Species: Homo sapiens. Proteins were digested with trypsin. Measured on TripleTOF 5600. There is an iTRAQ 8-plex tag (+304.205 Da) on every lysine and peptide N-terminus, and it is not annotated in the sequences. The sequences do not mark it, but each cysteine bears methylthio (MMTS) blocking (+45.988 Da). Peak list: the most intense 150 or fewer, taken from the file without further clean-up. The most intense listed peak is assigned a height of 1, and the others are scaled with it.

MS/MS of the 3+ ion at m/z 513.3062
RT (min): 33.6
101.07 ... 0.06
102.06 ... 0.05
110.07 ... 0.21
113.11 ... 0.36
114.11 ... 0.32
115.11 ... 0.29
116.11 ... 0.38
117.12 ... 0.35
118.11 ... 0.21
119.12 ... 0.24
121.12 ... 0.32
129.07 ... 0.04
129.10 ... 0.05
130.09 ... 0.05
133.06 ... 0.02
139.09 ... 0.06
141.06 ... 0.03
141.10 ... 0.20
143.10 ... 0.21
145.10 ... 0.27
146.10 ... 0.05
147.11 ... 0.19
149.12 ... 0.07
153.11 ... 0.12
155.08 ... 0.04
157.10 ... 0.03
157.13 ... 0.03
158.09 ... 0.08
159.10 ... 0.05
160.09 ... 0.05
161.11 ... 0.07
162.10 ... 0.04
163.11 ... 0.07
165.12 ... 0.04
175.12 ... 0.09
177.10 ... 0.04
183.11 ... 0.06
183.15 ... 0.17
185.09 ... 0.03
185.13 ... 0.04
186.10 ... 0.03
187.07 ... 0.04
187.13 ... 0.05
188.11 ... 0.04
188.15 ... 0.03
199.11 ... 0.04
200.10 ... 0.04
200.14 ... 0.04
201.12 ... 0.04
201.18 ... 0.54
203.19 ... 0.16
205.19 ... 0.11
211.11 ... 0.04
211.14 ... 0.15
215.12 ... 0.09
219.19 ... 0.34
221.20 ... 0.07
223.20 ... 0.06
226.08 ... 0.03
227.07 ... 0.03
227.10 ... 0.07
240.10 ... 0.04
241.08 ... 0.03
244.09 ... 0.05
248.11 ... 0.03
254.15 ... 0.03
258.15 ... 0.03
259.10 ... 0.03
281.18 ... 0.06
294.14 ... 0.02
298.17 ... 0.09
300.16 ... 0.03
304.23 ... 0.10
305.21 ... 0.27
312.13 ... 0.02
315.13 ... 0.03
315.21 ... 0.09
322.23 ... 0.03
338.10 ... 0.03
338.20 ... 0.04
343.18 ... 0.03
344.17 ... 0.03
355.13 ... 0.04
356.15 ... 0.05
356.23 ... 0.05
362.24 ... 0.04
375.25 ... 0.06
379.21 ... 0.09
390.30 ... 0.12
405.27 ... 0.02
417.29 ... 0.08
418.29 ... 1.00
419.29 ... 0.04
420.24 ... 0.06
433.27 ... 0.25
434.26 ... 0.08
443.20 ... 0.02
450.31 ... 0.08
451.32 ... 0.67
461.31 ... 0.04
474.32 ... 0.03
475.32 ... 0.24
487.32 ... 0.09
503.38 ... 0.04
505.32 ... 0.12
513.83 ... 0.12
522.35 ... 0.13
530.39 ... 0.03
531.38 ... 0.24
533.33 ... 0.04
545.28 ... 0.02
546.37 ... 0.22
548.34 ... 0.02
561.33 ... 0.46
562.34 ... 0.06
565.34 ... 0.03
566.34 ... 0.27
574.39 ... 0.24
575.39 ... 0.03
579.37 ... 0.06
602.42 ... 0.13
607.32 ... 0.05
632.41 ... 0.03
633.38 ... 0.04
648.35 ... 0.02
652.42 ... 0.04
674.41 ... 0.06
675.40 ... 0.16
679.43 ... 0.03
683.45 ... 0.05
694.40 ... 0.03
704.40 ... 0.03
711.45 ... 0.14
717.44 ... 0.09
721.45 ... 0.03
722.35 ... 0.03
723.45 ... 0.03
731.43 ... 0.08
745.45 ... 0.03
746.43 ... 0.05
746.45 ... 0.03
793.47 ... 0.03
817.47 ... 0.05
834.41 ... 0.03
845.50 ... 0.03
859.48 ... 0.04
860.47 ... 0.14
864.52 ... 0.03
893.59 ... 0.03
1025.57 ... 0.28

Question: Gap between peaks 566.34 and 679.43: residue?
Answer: The gap equals 113.09 and corresponds to leucine or isoleucine (L/I), which has a residue mass of 113.08.

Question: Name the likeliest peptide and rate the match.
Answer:
#1 QQIANLDK (confidence 0.85)
#2 LSPEEVQK (confidence 0.10)
Another sequence also explains some of the peaks.

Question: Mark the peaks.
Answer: y(1) 451.32 | y(2) 566.34 | y(3) 679.43 | y(4) 793.47 | b(1) 433.27 | b(2) 561.33 | b(3) 674.41 | b(4) 745.45 | a(1) 405.27 | a(2) 533.33 | immonium Q 101.07 | tag ion 305.21 | reporter 113.11 | reporter 114.11 | reporter 115.11 | reporter 116.11 | reporter 117.12 | reporter 118.11 | reporter 119.12 | reporter 121.12

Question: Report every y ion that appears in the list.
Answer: y1, y2, y3 and y4.

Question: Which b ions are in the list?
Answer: b1, b2, b3 and b4.

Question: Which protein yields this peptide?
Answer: Ubiquitin carboxyl-terminal hydrolase 39 (USP39, Q53GS9), residues 200 to 207.

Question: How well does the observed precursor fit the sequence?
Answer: The calculated value is m/z 513.3101, and the resulting error is -7.6 ppm.